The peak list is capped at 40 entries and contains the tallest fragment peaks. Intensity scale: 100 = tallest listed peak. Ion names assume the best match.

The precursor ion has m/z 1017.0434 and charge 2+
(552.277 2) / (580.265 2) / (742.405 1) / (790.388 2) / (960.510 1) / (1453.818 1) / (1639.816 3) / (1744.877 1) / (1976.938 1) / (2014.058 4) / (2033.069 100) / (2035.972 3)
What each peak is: a5 at 552.277, b5 at 580.265, y6 at 742.405, b9 at 960.510, y13 at 1453.818, precursor at 2033.069
Match: LVDDHPLAVSIMPLIEDR
Conf.: 0.60
Other possibilities: something else 0.40
Measured neutral mass: 2032.072 Da

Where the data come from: The sample was obtained from Caulobacter vibrioides NA1000. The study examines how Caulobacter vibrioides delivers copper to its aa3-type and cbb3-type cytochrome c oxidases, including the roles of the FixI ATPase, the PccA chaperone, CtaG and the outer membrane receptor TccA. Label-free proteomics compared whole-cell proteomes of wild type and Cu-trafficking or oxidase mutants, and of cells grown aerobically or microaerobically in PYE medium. The sample: strain: NA1000; material: whole cells. The proteins had been digested by trypsin. What were the spectra measured on? timsTOF Pro.